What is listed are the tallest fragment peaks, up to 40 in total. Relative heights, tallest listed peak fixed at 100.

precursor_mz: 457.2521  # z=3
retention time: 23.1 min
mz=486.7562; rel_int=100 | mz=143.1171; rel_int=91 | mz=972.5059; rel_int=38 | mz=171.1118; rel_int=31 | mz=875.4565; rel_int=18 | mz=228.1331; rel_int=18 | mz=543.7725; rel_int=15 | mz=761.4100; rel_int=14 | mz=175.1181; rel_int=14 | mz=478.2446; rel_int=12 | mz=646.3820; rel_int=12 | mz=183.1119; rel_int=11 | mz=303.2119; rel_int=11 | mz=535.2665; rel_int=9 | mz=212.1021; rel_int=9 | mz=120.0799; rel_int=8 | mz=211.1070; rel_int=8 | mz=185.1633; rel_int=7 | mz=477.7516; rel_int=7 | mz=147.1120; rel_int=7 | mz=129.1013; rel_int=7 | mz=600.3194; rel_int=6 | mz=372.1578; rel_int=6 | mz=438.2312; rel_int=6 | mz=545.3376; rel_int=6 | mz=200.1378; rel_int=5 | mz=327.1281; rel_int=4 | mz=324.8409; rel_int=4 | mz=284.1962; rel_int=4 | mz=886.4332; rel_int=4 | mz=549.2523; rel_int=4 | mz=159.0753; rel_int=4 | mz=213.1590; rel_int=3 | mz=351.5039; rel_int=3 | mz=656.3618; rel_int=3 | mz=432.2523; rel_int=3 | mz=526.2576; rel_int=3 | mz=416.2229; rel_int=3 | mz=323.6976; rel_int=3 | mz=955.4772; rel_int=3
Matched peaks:
y1+ +R: 175.1181
y2+ +K: 303.2119
y3+ +E: 432.2523
y4+ +L: 545.3376
y5+ +T: 646.3820
y5++: 323.6976
y6+ +D: 761.4100
y7+ +N: 875.4565
y7++: 438.2312
y8+ +P: 972.5059
y8++: 486.7562
y9++ +N: 543.7725
y10++ +L: 600.3194
b2+ +AV: 171.1118
b3+ +L: 284.1962
y8-NH3+: 955.4772
y8-H2O++: 477.7516
y8-NH3++: 478.2446
y9-NH3++: 535.2665
a2+: 143.1171
VL-CO internal: 185.1633
LN-CO internal: 200.1378
NP internal: 212.1021
VL internal: 213.1590
LN internal: 228.1331
PND internal: 327.1281
Leading candidate: AVLNPNDTLEKR 99%
Calculated monoisotopic mass: 1368.7361 Da
Mass error: -1.2 ppm
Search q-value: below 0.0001

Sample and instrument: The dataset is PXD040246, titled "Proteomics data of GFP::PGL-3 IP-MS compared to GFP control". The biological material was derived from Caenorhabditis elegans. Recorded for this sample: material: embryos; treatment: heat stress (26 °C); extract: GFP-Trap immunoprecipitation. The proteins had been digested by trypsin. Fragmentation: HCD; instrument: Orbitrap Exploris 480.